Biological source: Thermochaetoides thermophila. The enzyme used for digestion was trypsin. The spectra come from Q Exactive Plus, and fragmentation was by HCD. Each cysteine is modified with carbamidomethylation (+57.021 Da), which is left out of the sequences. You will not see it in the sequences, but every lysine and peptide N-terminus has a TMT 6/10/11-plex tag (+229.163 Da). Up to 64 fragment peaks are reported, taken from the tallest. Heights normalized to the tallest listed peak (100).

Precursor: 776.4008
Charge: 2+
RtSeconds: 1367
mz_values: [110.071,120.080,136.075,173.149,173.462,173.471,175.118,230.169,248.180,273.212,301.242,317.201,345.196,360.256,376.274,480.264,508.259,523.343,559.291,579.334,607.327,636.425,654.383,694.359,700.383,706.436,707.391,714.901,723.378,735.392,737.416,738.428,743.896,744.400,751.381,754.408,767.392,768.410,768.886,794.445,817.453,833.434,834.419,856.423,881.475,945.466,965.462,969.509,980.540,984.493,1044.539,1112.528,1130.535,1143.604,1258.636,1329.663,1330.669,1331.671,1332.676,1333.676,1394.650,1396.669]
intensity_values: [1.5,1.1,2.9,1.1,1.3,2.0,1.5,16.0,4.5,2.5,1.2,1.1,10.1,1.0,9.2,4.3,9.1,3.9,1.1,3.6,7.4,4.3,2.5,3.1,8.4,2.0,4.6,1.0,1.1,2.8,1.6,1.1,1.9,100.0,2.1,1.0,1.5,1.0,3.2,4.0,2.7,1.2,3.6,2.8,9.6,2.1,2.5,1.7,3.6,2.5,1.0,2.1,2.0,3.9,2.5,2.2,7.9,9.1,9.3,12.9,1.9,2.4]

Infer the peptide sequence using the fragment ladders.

The precursor m/z of 776.4008 at charge 2+ translates to a neutral mass of 1550.787 Da.

For the y series, read from the C-terminus and start from water plus a proton (19.018):
y1 376.274: +357.256 = K(+229.16)
y2 523.343: +147.069 = F
y3 654.383: +131.040 = M
y ion 945.466: +291.083 = a gap, perhaps C(+57.02) + M
y ion 1044.539: +99.073 = V
Gap from the last y ion to MH+: 507.26 = a gap, perhaps D + Y, or F + M, or M + M(+15.99), after taking off the terminal +229.16

The b-ion series, read from the N-terminus, with a start of 1.007 (one proton):
b1 345.196: +344.189 = D with the terminal +229.16
b2 508.259: +163.063 = Y
b3 607.327: +99.068 = V
b4 694.359: +87.032 = S
b5 751.381: +57.022 = G

Across the two ladders, b 751.381 to the complement of y 654.383: 147.04 = M(+15.99)

The peptide DYVSGM[Oxidation]MFK is the match, with a theoretical mass of 1550.788 Da.

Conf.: 95%
Explained peaks:
precursor-CH4SO++ 744.400
cleaved tag 230.169
b1 345.196
y6-CH4SO 881.475
y1 376.274
b2 508.259
b3 607.327
a2 480.264
y5-CH4SO 794.445
y2 523.343
y8-CH4SO 1143.604
b6-CH4SO 834.419
a3 579.334
y7-CH4SO 980.540
b4 694.359
imm(Y) 136.075
b7-CH4SO 965.462
y3 654.383
b5 751.381
b8-CH4SO 1112.528
y6 945.466
y4-CH4SO 737.416
precursor-H2O++ 767.392
a1 317.201
imm(F) 120.080
y7 1044.539